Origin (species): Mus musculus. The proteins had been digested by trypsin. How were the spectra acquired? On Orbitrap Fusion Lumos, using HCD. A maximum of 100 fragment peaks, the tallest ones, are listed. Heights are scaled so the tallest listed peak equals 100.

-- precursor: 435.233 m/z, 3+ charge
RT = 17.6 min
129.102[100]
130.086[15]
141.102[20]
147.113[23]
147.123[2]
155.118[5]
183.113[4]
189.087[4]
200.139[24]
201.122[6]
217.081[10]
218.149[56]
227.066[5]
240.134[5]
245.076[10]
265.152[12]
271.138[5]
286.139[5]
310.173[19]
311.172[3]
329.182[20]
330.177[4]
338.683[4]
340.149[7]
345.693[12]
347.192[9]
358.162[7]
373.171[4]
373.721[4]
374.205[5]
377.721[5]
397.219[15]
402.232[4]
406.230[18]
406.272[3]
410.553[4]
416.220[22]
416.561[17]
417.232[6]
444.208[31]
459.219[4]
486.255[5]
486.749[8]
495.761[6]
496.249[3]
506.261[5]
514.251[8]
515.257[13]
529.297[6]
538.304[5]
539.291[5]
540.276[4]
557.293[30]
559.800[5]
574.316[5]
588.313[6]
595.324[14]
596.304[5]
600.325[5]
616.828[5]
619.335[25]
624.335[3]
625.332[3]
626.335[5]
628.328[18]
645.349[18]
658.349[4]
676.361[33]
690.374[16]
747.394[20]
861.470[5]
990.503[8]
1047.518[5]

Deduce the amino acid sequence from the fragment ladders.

Precursor m/z 435.233 at 3+ works out to 1302.677 Da neutral mass.

y series, C-terminal end first, starting from the mass of water plus a proton (19.018):
y1 147.113: +128.095 = K
y2 218.149: +71.036 = A
y3 347.192: +129.043 = E
y(n) 676.361: +329.169 = residues not identified by this step
y(n) 747.394: +71.033 = A
Delta mass, final y ion to intact peptide (MH+): 556.29 = residues not identified by this step

Take a proton (1.007) as the start and read the b series from the N-terminus:
b2 200.139: +199.132 = a gap, perhaps A + K
b3 329.182: +129.043 = E
b4 444.208: +115.026 = D
b5 557.293: +113.085 = L/I
b6 628.328: +71.035 = A

Sequence with mass gaps: <gap 199.132>EDLA<gap 329.169>EAK. L stands for leucine or isoleucine, which have the same mass.

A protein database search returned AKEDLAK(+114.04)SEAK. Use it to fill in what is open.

199.132 Da is AK, whose residues add up to 199.132.
329.169 Da is K(+114.04)S, whose residues add up to 329.170.
Calculated mass 1302.678 Da; observed 1302.677 Da.

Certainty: 99%
Matched peaks:
mz,ion
129.102,y1-H2O
130.086,y1-NH3
147.113,y1
183.113,b2-NH3
189.087,internal-SE-CO
200.139,b2
201.122,y2-NH3
217.081,internal-SE
218.149,y2
227.066,internal-ED-H2O
245.076,internal-ED
311.172,b3-H2O
329.182,b3
330.177,internal-K(+114.04)S
338.683,y5++
340.149,internal-EDL-H2O
347.192,y3
358.162,internal-EDL
373.171,internal-KED
374.205,y6++
444.208,b4
459.219,internal-K(+114.04)SE
486.255,internal-KEDL
529.297,a5
557.293,b5
616.828,y10++
628.328,b6
658.349,y5-H2O
676.361,y5
747.394,y6